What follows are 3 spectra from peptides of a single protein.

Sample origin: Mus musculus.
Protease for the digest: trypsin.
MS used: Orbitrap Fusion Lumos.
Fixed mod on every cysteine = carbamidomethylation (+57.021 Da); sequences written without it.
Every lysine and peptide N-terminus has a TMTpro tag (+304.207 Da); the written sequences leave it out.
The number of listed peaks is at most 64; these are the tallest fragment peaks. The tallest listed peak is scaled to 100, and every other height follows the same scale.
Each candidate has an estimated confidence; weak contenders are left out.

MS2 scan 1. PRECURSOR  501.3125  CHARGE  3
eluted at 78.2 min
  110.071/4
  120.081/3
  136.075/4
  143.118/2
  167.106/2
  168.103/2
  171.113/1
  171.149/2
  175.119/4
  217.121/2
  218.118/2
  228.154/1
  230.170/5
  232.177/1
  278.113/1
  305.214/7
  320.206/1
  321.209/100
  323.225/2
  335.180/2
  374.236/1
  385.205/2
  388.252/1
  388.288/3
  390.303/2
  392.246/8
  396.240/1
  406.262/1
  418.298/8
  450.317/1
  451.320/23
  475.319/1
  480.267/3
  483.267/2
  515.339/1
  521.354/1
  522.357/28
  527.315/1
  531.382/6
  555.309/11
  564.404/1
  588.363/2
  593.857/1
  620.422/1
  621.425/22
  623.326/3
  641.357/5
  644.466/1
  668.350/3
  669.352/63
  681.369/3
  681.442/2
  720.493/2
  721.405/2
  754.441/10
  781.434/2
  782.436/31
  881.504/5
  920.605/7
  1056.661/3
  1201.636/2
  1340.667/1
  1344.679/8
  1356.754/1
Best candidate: SYNLVVAK
Match probability: 0.99
Labelled peaks:
m/z 136.075: imm. Y
m/z 143.118: int. VA-CO
m/z 171.113: int. VA
m/z 278.113: int. YN
m/z 305.214: tag ion
m/z 392.246: b1
m/z 451.320: y1
m/z 522.357: y2
m/z 527.315: a2
m/z 555.309: b2
m/z 621.425: y3
m/z 641.357: a3
m/z 669.352: b3
m/z 720.493: y4
m/z 754.441: a4
m/z 782.436: b4
m/z 881.504: b5

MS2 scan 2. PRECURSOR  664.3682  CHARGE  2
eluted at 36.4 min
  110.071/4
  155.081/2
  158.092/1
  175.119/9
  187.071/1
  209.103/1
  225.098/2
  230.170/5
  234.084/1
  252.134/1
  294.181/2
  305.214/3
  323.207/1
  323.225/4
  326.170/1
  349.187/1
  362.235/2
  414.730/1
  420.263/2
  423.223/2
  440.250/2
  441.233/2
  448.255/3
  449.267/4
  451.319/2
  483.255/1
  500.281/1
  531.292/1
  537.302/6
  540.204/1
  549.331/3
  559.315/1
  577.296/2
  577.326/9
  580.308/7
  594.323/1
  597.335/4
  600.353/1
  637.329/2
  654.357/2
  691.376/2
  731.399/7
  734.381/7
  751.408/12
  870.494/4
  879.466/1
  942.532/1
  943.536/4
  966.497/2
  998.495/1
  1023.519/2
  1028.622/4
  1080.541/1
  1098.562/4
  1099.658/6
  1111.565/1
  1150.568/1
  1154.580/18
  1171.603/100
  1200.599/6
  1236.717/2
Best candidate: GSQPGPPVER
Match probability: 0.99
Labelled peaks:
m/z 158.092: y1-NH3
m/z 175.119: y1
m/z 252.134: int. PGP
m/z 294.181: int. PPV
m/z 305.214: tag ion
m/z 326.170: int. PVE
m/z 349.187: int. PGPP
m/z 362.235: b1
m/z 423.223: int. PPVE
m/z 448.255: int. PGPPV
m/z 449.267: b2
m/z 483.255: y4-NH3
m/z 500.281: y4
m/z 549.331: a3
m/z 559.315: b3-H2O
m/z 577.296: int. PGPPVE
m/z 577.326: b3
m/z 580.308: y5-NH3
m/z 597.335: y5
m/z 637.329: y6-NH3
m/z 654.357: y6
m/z 731.399: b5
m/z 734.381: y7-NH3
m/z 751.408: y7
m/z 879.466: y8
m/z 966.497: y9

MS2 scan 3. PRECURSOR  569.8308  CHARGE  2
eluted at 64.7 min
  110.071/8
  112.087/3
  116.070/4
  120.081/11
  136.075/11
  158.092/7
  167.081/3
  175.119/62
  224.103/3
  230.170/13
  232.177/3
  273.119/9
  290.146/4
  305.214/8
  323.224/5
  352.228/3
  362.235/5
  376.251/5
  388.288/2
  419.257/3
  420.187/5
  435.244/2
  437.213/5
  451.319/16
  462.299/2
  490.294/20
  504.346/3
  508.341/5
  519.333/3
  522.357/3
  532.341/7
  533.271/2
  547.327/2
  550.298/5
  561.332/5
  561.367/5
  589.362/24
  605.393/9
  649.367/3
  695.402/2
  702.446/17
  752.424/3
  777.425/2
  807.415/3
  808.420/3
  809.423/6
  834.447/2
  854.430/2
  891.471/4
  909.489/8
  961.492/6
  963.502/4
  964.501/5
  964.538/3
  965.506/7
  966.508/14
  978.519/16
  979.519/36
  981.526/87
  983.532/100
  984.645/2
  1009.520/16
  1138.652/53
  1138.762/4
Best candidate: GQVLFDR
Match probability: 0.99
Labelled peaks:
m/z 112.087: imm. R-NH3
m/z 120.081: imm. F
m/z 158.092: y1-NH3
m/z 175.119: y1
m/z 273.119: y2-NH3
m/z 290.146: y2
m/z 305.214: tag ion
m/z 362.235: b1
m/z 420.187: y3-NH3
m/z 437.213: y3
m/z 462.299: a2
m/z 490.294: b2
m/z 533.271: y4-NH3
m/z 550.298: y4
m/z 561.367: a3
m/z 589.362: b3
m/z 649.367: y5
m/z 702.446: b4
m/z 777.425: y6
m/z 964.538: b6
m/z 1138.652: precursor

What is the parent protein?
Band 4.1-like protein 2 (Epb41l2, O70318).

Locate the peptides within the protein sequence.
GSQPGPPVER (45-54), SYNLVVAK (86-93), GQVLFDR (233-239).

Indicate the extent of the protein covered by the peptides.
They cover 25 of 988 residues (3%).